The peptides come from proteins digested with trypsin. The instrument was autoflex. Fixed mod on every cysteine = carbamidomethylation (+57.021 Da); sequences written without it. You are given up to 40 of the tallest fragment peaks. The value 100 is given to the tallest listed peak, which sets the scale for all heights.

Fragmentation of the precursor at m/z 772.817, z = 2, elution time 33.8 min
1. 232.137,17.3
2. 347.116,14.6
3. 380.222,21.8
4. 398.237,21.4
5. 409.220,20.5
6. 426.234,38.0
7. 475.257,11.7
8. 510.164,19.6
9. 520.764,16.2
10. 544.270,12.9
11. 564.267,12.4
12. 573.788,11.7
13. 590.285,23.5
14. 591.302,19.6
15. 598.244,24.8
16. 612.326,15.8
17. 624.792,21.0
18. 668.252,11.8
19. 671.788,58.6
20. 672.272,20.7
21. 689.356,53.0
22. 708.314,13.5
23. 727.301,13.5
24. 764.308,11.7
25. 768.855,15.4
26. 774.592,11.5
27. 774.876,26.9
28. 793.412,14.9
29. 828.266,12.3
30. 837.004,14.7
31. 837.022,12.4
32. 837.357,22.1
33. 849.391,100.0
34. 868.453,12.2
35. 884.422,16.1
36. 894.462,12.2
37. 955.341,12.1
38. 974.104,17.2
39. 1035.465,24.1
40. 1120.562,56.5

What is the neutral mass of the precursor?
1543.619 Da [(m/z − 1.00728) × 2].

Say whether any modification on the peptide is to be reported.
No reportable modification.

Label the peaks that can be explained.
232.14 y2 | 475.26 y4 | 590.29 y5 | 689.36 y6 | 849.39 y7 | 1035.47 y8 | 598.24 y9^2 | 671.79 y10^2 | 510.16 b4 | 955.34 b7 | 764.31 parent-NH3^2 | 347.12 int(CW)

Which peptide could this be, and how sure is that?
SDFCWCVDKDGR, very strong